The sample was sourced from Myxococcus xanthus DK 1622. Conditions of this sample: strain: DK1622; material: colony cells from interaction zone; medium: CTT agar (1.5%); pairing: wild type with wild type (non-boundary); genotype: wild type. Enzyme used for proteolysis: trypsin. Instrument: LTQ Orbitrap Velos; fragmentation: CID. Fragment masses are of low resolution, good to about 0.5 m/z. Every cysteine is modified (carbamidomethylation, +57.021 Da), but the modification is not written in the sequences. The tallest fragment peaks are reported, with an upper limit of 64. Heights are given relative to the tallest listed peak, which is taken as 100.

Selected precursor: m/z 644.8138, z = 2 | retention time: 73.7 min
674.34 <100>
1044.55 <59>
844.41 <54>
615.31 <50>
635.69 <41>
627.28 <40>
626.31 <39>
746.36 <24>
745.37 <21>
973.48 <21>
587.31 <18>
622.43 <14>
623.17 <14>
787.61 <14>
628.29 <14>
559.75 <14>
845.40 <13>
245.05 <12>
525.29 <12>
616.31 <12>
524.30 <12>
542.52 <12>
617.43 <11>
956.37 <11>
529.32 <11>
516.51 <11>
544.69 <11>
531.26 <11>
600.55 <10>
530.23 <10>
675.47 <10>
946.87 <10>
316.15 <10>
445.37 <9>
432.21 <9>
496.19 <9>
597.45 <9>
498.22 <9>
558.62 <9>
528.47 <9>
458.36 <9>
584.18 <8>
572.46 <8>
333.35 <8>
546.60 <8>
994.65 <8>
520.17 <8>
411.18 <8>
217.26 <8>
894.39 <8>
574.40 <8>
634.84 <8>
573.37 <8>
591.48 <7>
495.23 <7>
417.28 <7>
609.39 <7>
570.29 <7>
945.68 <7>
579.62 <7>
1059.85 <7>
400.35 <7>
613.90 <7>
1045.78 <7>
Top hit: MLAEGLPEDWK - very strong
Backbone bonds with an ion: 5 of 10
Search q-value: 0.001
Protein: Uracil-DNA glycosylase (ung, Q1DE97)
Residues: 1-11
Protein's organism: Myxococcus xanthus
Precursor neutral mass: 1287.613 Da
Order taken from the database: M1-L2, G5-L6, P7-D9, W10-K11
What each peak is:
a2+: 217.26
b2+: 245.05
b3+: 316.15
a4+: 417.28
y10-H2O++: 570.29
a6+: 587.31
b6+: 615.31
b6+ iso1: 616.31
precursor-H2O++: 635.69
y5+: 674.34
y5+ iso1: 675.47
y7+: 844.41
y7+ iso1: 845.40
b9+: 956.37
y8+: 973.48
y9+: 1044.55